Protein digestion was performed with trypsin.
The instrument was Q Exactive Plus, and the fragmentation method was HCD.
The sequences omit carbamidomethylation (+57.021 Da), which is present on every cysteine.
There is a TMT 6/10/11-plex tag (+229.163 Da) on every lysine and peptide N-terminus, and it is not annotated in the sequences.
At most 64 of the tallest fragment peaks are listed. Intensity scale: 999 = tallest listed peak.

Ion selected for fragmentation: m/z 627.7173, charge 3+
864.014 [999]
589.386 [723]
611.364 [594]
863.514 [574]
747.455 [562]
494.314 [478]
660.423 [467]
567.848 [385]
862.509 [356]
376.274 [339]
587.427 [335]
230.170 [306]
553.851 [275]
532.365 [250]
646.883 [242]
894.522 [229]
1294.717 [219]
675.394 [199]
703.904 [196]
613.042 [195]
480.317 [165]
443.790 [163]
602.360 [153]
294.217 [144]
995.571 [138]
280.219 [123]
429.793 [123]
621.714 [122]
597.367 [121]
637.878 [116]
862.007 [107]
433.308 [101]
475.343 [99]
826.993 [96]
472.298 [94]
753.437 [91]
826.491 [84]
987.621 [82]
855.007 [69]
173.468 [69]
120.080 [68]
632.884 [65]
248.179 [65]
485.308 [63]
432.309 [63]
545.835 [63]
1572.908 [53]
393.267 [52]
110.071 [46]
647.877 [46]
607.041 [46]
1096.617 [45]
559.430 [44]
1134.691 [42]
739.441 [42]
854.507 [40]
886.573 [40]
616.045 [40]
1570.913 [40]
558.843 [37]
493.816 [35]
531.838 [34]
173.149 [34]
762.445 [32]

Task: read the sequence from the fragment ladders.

The precursor at m/z 627.7173, charge 3+, has a neutral mass of 1880.130 Da.

y ladder from the C-terminus, baseline water + proton = 19.018:
y1 376.274: +357.256 = K(+229.16)
y2 475.343: +99.069 = V
y3 532.365: +57.022 = G
y4 589.386: +57.021 = G
y5 660.423: +71.037 = A
y6 747.455: +87.032 = S
y7 894.522: +147.067 = F
y8 995.571: +101.049 = T
y9 1096.617: +101.046 = T
y11 1294.717: +198.100 = a gap (could be P + T, in either order)
From the final y ion to the whole peptide (MH+): 586.42 = K(+229.16) with the terminal +229.16

From the N-terminus, the b series, with one proton (1.007) as its origin:
b1 587.427: +586.420 = K(+229.16) with the terminal +229.16
b? 886.573: +299.146 = a gap (could be L/I + W, in either order)
b? 987.621: +101.048 = T
b? 1134.691: +147.070 = F

The steps fix K[198.100 Da]TTFSAGGVK, where a mass stands for residues that they leave open.

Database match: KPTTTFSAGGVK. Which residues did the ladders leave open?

The gap of 198.100 is PT, calculated 198.100.
The peptide's calculated mass is 1880.134 Da.

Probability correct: 99%
Identified fragments:
- imm(F), 120.080
- tag ion, 230.170
- b1++, 294.217
- y1, 376.274
- b3++, 393.267
- b4++, 443.790
- y2, 475.343
- b5-H2O++, 485.308
- b5++, 494.314
- y3, 532.365
- b6-H2O++, 558.843
- a1, 559.430
- b6++, 567.848
- b1, 587.427
- y4, 589.386
- b7-H2O++, 602.360
- b7++, 611.364
- precursor-H2O+++, 621.714
- b8-H2O++, 637.878
- b8++, 646.883
- y5, 660.423
- b9++, 675.394
- b10++, 703.904
- y6, 747.455
- b11++, 753.437
- b4, 886.573
- y7, 894.522
- b5, 987.621
- y8, 995.571
- y9, 1096.617
- b6, 1134.691
- y11, 1294.717